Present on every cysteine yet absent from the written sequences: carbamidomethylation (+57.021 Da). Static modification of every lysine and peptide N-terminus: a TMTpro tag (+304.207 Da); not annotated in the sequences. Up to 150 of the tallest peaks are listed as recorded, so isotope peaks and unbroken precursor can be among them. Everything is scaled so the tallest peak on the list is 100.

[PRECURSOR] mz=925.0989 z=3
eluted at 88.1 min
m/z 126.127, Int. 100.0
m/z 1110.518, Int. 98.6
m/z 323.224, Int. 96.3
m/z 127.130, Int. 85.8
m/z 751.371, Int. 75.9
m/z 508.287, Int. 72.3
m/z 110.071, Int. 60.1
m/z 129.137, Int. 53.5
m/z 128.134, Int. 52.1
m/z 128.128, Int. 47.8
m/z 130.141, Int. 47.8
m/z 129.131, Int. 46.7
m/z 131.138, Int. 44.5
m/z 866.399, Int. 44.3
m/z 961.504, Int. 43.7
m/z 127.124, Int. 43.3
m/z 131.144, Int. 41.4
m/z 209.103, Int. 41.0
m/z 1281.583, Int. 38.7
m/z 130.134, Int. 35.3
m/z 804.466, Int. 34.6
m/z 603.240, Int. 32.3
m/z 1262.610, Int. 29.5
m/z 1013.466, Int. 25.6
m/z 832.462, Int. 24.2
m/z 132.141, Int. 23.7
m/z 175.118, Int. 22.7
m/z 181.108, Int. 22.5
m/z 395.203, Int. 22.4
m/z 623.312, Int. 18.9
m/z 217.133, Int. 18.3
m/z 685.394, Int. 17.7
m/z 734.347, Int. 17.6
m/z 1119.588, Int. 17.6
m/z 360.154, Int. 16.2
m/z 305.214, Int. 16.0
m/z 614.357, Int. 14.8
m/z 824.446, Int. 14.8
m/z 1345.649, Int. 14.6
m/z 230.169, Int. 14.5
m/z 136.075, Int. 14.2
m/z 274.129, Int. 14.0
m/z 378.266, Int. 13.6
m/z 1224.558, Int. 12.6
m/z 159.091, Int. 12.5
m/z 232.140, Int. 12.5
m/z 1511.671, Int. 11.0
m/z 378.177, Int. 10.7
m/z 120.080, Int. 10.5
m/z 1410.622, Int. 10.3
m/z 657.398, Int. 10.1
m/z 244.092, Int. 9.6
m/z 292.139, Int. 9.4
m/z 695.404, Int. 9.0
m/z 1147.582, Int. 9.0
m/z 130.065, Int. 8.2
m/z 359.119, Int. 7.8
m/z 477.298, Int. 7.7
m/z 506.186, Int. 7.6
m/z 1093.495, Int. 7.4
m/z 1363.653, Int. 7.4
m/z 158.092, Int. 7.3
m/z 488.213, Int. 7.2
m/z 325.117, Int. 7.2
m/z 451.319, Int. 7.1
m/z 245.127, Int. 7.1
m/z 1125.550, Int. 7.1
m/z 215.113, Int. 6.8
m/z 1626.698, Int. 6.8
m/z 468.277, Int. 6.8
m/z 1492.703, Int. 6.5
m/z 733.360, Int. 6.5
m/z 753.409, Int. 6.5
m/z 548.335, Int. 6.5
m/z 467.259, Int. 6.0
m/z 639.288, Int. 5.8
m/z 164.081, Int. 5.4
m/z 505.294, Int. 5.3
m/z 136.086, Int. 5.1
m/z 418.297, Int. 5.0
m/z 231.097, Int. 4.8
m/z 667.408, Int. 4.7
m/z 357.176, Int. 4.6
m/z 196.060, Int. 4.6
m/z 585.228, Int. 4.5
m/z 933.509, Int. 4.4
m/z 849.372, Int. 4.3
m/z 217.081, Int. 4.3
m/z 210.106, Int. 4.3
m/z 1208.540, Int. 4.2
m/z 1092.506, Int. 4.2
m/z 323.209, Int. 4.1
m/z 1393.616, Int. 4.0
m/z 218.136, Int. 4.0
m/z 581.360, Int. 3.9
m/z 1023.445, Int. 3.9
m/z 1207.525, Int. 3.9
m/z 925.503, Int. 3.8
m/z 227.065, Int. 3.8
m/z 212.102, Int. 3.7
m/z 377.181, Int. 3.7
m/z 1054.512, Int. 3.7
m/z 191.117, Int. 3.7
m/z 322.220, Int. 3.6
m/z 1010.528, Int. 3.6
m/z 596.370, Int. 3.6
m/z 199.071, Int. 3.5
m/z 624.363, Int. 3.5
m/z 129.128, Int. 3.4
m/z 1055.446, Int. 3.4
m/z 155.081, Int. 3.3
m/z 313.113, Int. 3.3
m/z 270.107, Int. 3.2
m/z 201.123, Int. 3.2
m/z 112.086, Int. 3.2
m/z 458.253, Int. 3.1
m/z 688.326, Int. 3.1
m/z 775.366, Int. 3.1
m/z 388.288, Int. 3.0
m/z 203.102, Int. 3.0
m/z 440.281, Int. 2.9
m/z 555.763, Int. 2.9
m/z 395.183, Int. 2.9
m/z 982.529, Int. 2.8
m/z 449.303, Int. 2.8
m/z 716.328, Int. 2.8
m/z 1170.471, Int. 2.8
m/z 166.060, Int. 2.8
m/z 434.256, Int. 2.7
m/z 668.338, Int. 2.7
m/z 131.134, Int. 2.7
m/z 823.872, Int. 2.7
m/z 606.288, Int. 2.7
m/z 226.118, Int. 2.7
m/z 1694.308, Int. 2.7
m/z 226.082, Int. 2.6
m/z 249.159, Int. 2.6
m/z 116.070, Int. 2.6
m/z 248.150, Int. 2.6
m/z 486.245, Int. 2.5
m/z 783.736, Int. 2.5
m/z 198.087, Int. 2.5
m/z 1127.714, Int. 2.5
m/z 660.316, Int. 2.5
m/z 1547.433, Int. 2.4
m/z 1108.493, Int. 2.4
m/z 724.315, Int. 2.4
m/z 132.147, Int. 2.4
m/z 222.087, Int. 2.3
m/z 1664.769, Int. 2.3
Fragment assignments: reporter ion (126.127); y9 (1110.518); reporter ion (127.130); y6 (751.371); y4 (508.287); Imm-H (110.071); reporter ion (129.137); reporter ion (128.134); reporter ion (128.128); reporter ion (130.141); reporter ion (129.131); reporter ion (131.138); y7 (866.399); b6 (961.504); reporter ion (127.124); reporter ion (131.144); y11 (1281.583); reporter ion (130.134); a5 (804.466); PFDQD internal (603.240); b8 (1262.610); y8 (1013.466); b5 (832.462); reporter ion (132.141); y1 (175.118); y3 (395.203); y5 (623.312); PF-28 internal (217.133); b4 (685.394); y6-17 (734.347); a7 (1119.588); PFD internal (360.154); intact tag (305.214); b3 (614.357); b9-18 (1345.649); Imm-Y (136.075); y10 (1224.558); Imm-W (159.091); y2 (232.140); y13 (1511.671); y3-17 (378.177); Imm-F (120.080); y12 (1410.622); a4 (657.398); DQ internal (244.092); b7 (1147.582); DQD internal (359.119); FDQD internal (506.186); y9-17 (1093.495); b9 (1363.653); y1-17 (158.092); PFDQ internal (488.213); PF internal (245.127); y2-17 (215.113); y14 (1626.698); b10 (1492.703); y6-18 (733.360); TE internal (231.097); QDI internal (357.176); a6 (933.509); y7-17 (849.372); DT internal (217.081); y9-18 (1092.506); PF-28 internal iso1 (218.136); y10-17 (1207.525); NP internal (212.102); DT-18 internal (199.071); reporter ion (129.128); Imm-R-17 (112.086); b11(2+) (775.366); TE-28 internal (203.102); y9(2+) (555.763); PFDQDI internal (716.328); reporter ion (131.134); b12-17(2+) (823.872); y5-17 (606.288); b2-18(2+) (248.150); reporter ion (132.147)
First choice: HATAFEWDTEGNPFDQDIYGR, 99%
PTMs: only the fixed ones | Calculated monoisotopic mass: 2772.2741 Da | Matched intensity: 78% | Bond coverage: 18 of 20 | Protein match: Serpin H1 (Serpinh1, P19324) | Measured neutral mass: 2772.275 Da

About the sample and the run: Origin (species): Mus musculus. Experimental condition: material: chondrocytes; extract: total protein (unenriched); fraction: 10. Proteins were subjected to digestion with trypsin. Source instrument: Orbitrap Fusion Lumos.